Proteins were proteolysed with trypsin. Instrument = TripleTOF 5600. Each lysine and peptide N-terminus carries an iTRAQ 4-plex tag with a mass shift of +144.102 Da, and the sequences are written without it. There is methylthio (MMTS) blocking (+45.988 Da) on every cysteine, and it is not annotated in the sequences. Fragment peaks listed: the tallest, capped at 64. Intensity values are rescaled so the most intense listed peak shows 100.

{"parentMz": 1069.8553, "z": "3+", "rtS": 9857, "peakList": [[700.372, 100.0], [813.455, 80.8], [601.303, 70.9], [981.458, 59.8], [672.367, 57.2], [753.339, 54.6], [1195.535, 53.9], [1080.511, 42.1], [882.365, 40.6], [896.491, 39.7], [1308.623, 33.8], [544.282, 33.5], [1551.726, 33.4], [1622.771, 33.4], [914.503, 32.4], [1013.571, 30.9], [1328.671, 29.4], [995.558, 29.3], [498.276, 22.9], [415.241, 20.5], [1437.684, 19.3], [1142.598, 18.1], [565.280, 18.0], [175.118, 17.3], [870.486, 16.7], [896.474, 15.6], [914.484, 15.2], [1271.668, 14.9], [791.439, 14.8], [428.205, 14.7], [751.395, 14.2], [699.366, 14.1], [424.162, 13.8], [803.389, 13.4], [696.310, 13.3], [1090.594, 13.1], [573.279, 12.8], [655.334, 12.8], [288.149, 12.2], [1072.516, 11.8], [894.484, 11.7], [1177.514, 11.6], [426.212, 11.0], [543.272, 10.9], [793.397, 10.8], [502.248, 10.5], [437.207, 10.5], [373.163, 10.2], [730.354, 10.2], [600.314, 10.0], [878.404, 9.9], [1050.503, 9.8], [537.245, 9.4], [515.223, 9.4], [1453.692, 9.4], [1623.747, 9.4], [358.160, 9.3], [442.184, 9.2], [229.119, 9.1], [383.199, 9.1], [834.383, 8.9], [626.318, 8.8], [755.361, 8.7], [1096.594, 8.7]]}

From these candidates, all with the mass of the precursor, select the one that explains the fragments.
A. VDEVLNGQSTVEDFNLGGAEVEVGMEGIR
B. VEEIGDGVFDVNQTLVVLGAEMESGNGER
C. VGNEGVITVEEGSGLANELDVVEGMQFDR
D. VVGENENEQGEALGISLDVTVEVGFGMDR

Option C, VGNEGVITVEEGSGLANELDVVEGMQFDR.

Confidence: high, 99%
Explained peaks:
700.372: b6
813.455: b7
601.303: b5
753.339: y6
1195.535: y10
1080.511: y9
882.365: y7
896.491: b8-H2O
1308.623: y11
544.282: b4
1551.726: y13
914.503: b8
1013.571: b9
1328.671: b12
995.558: b9-H2O
415.241: b3
1142.598: b10
175.118: y1
1271.668: b11
696.310: y5
1177.514: y10-H2O
437.207: y3
358.160: int(VEE)
229.119: int(VE)